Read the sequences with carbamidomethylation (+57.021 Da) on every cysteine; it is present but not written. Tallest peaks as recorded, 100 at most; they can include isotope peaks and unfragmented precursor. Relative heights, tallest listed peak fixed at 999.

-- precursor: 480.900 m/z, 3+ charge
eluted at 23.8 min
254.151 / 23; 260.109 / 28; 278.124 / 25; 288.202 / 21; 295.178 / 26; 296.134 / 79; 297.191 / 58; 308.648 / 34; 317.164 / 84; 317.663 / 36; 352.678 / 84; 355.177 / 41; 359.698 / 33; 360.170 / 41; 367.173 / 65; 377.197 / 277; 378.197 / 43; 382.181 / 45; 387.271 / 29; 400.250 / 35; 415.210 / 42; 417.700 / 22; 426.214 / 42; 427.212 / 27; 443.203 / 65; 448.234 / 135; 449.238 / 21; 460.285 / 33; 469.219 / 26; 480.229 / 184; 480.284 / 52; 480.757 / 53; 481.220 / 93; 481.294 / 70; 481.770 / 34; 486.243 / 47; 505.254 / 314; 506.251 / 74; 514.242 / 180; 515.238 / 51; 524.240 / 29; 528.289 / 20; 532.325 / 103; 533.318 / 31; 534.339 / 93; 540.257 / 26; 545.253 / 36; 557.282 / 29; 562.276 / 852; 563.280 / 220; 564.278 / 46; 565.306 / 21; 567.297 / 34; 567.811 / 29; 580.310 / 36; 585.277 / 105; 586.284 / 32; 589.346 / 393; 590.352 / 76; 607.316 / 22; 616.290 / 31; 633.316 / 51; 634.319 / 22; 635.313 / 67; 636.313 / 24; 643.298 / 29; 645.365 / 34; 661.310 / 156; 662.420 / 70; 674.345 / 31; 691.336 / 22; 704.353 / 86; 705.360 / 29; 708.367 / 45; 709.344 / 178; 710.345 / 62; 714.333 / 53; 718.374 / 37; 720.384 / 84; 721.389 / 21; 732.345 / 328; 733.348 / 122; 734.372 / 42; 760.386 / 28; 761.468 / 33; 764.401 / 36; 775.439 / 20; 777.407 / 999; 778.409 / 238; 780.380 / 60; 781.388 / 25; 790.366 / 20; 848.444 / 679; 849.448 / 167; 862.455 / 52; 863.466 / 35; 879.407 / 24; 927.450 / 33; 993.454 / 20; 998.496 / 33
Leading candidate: FASHAFAFGGAMAR, 99%
Elemental formula: C66H93N19O16S; Monoisotopic mass: 1439.6768 Da; Backbone bonds with an ion: 8 of 13; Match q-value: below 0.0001
Peak assignments:
* 377.197 = y3 +MAR
* 448.234 = y4 +A
* 505.254 = y5 +G
* 562.276 = y6 +G
* 709.344 = y7 +F
* 355.177 = y7^2+
* 780.380 = y8 +A
* 927.450 = y9 +F
* 998.496 = y10 +A
* 443.203 = b4
* 514.242 = b5 +A
* 661.310 = b6 +F
* 732.345 = b7 +A
* 879.407 = b8 +F
* 993.454 = b10 +GG
* 360.170 = y3-NH3
* 545.253 = y6-NH3
* 382.181 = y8-NH3^2+
* 643.298 = b6-H2O
* 714.333 = b7-H2O
* 415.210 = a4
* 486.243 = a5
* 633.316 = a6
* 704.353 = a7
* 278.124 = ASH-H2O internal
* 296.134 = ASH internal
* 367.173 = ASHA internal
* 378.197 = y3 isotope
* 449.238 = y4 isotope
* 563.280 = y6 isotope
* 564.278 = y6 2nd isotope
* 634.319 = a6 isotope
* 705.360 = a7 isotope
* 710.345 = y7 isotope
* 733.348 = b7 isotope
* 781.388 = y8 isotope
Probable co-eluting peptide: IAGMGPFIR/2 at m/z 481.27, with y2 288.202, y4 532.325, y5 589.346, y6 720.384, y7 777.407, y8 848.444

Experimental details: Derived from Myxococcus xanthus. Conditions of this sample: material: cells; treatment: biotin 100 µM and cephalexin 35 µg/ml; time: 4 h; medium: 1% CTT liquid medium; extract: streptavidin enrichment of biotinylated proteins, on-bead tryptic digest. Enzymatic digestion was performed using trypsin. Fragmentation: HCD; instrument: Orbitrap Exploris 480.